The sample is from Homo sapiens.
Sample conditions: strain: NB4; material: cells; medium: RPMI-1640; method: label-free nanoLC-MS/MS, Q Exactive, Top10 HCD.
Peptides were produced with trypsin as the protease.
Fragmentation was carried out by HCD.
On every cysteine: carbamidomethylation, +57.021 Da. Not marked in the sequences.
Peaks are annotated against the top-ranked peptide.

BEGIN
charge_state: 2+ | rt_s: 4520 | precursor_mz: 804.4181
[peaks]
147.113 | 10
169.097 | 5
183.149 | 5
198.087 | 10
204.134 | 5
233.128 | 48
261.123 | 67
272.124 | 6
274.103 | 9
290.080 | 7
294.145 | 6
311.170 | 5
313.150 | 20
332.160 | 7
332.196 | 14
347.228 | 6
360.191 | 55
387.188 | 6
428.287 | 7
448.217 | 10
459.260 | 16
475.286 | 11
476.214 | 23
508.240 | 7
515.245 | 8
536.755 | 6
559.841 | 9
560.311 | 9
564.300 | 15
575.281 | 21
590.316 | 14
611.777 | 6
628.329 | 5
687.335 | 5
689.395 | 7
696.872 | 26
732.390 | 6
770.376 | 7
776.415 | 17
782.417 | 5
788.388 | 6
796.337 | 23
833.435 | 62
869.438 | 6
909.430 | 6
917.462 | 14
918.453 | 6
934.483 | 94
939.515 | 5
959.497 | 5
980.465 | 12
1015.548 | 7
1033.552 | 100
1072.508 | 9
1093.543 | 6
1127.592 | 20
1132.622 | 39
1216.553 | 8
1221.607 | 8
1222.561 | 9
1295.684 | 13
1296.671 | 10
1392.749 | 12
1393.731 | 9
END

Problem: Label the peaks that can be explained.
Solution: y1 +K = 147.113 | y3 +TV = 347.228 | y4 +Q = 475.286 | y5 +D = 590.316 | y7 +SV = 776.415 | y8 +G = 833.435 | y9 +T = 934.483 | y10 +V = 1033.552 | y11 +V = 1132.622 | y12 +Y = 1295.684 | y13++ +P = 696.872 | y14++ +A = 732.390 | b3 +[Carbamyl]-TAP = 313.150 | b4 +Y = 476.214 | b5 +V = 575.281 | y9-NH3 = 917.462 | y10-H2O = 1015.548 | b2-H2O = 198.087 | a4 = 448.217 | internal-AP = 169.097 | internal-PY-CO = 233.128 | internal-PY = 261.123 | internal-APY = 332.160 | internal-PYV = 360.191 | internal-PYVV = 459.260 | internal-PYVVT = 560.311

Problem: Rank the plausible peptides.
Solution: [Carbamyl]-TAPYVVTGSVDQTVK
ID confidence: firm, 99%

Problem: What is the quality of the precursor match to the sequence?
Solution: The theoretical value, m/z 804.4174, yields a relative error of +0.9 ppm.

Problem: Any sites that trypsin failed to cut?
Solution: Zero missed sites.